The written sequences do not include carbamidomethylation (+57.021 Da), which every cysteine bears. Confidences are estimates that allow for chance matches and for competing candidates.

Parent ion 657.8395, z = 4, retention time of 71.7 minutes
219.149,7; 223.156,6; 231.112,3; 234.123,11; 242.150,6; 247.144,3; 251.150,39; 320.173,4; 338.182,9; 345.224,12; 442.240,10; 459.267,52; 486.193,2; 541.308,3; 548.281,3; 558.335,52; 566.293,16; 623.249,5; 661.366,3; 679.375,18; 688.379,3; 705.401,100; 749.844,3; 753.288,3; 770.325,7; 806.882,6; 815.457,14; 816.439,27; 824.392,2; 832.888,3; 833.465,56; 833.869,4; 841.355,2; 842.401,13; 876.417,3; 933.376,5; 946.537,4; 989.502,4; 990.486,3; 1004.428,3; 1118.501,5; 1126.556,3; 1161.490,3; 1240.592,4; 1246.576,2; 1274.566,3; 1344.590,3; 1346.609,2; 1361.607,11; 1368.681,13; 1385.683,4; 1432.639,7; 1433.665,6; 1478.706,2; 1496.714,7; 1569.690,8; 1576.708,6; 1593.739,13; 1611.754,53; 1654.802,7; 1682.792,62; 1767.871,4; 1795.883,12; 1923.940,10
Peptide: LHSLDIYFHNQQDALQFVNGIR
Reliability: very strong
Molecular formula: C119H178N34O34; Error: +1.7 ppm; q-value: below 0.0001; Protein's organism: Sordaria macrospora; Measured neutral mass: 2627.329 Da
Peak assignments: {"internal-FV-28": 219.149, "a2": 223.156, "internal-LQ": 242.150, "internal-FV": 247.144, "b2": 251.150, "b3-18": 320.173, "b3": 338.182, "y3": 345.224, "y4-17": 442.240, "y4": 459.267, "internal-NQQD": 486.193, "y5-17": 541.308, "b5-18": 548.281, "y5": 558.335, "b5": 566.293, "b6-18": 661.366, "b6": 679.375, "y6-17": 688.379, "y6": 705.401, "y7-17": 816.439, "b14-18(2+)": 832.888, "y7": 833.465, "y8": 946.537, "b8": 989.502, "b9": 1126.556, "b10": 1240.592, "b11": 1368.681, "b12-18": 1478.706, "b12": 1496.714, "b13-18": 1593.739, "b13": 1611.754, "a14": 1654.802, "b14": 1682.792, "a15": 1767.871, "b15": 1795.883, "b16": 1923.940}

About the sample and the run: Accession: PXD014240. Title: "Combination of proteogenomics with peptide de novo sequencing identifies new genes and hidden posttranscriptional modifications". Species: Sordaria macrospora. Sample conditions: strain: R19027 (wild type); genotype: wild type; genome: PRJNA391581; material: mycelium; time: 7 days; medium: BMM liquid medium; method: trypsin digestion, pH 8. Cleavage enzyme: trypsin.